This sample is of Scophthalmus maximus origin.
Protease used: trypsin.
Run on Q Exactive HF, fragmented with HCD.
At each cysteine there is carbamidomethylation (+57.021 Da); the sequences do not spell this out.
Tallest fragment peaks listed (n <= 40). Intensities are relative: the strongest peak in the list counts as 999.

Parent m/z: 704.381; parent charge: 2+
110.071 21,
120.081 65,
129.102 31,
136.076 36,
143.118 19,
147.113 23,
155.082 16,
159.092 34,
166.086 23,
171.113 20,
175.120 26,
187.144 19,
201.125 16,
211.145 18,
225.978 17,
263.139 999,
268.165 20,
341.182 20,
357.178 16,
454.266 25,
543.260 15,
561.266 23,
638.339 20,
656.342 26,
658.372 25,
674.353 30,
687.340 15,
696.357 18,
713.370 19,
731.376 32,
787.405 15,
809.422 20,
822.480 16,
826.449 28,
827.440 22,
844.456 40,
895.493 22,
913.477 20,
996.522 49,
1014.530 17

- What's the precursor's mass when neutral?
  1406.747 Da, obtained as 2 × (m/z − 1.00728).

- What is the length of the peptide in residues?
  It contains 13 residues.

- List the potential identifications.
  WTTTAIGLSTIPF, 99%

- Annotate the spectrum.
  120.08 (imm F), 143.12 (IG-CO internal), 159.09 (imm W), 166.09 (y1), 171.11 (IG internal), 201.13 (LS internal), 211.15 (IP internal), 263.14 (y2), 543.26 (b5-H2O), 561.27 (b5), 656.34 (b6-H2O), 674.35 (b6), 731.38 (b7), 826.45 (b8-H2O), 844.46 (b8), 913.48 (b9-H2O), 1014.53 (b10-H2O)

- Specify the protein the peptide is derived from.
  Mitochondrial fission process protein 1 (F2P81_016049, A0A6A4SKF7), residues 163 to 175; number of other genes with the same peptide: 1.

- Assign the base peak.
  The ion at m/z 263.139 is y2, corresponding to the last 2 residues (PF), charge 1+.

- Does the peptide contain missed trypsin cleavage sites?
  Zero missed sites.